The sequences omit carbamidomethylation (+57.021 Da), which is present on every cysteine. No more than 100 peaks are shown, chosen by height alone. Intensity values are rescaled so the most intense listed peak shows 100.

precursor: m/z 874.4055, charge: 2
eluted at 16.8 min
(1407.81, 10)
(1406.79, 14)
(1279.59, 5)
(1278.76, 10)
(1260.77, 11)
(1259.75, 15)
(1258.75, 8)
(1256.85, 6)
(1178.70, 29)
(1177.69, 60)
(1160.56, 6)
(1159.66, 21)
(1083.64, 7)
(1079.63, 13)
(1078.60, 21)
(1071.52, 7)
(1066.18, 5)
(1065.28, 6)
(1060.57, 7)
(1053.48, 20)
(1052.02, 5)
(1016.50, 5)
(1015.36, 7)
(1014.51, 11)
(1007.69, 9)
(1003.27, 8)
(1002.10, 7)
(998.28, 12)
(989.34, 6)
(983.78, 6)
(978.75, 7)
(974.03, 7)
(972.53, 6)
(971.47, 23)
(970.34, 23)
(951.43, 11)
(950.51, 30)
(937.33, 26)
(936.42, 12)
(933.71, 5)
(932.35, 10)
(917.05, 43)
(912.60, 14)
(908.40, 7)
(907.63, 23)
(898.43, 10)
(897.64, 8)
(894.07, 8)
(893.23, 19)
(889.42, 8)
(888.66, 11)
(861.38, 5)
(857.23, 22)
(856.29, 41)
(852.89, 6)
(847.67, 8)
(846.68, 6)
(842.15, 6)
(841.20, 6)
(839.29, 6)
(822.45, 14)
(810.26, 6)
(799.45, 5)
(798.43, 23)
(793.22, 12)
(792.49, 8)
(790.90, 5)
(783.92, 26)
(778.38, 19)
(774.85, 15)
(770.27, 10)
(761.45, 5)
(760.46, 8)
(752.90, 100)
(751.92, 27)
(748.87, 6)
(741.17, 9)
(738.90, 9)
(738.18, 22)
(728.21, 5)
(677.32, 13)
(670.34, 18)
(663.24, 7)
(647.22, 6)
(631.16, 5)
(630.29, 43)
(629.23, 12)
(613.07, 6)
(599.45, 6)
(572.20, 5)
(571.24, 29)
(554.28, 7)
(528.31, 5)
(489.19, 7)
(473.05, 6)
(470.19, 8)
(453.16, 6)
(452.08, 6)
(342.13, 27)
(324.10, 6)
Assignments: 342.13 = y2 +CY | 470.19 = y3 +Q | 571.24 = y4 +T | 670.34 = y5 +V | 798.43 = y7 +GA | 970.34 = y9 +TA | 1071.52 = y10 +T | 677.32 = b5 | 778.38 = b6 +T | 950.51 = b8 +TA | 1078.60 = b10 +GA | 1177.69 = b11 +V | 1278.76 = b12 +T | 1406.79 = b13 +Q | 783.92 = b14++ +C | 324.10 = y2-H2O | 554.28 = y4-NH3 | 1053.48 = y10-H2O | 760.46 = b6-H2O | 861.38 = b7-H2O | 1060.57 = b10-H2O | 1159.66 = b11-H2O | 572.20 = y4 M+1 | 799.45 = y7 M+1 | 951.43 = b8 M+1 | 1079.63 = b10 M+1 | 1178.70 = b11 M+1 | 1279.59 = b12 M+1 | 1407.81 = b13 M+1
Assignment: EYRDLTTAGAVTQCY
Estimated confidence: high
Mods: only the fixed ones
Molecular formula: C74H114N20O27S
Precursor mass error: +4.7 ppm
Backbone bonds with an ion: 8 of 14
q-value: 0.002
Protein's organism: Homo sapiens

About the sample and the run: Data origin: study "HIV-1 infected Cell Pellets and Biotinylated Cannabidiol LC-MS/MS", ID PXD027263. Biological source: Homo sapiens. Sample conditions: strain: U1 (HIV-1 infected promonocytic cell line); material: cell lysate, monocytes; treatment: D-biotin (control bait); extract: streptavidin pull-down, low salt wash (TNE50 + 0.1% NP40). Digestion protease: trypsin. Run on Orbitrap Fusion, fragmented with CID. The fragment scans are low resolution (about ±0.5 m/z).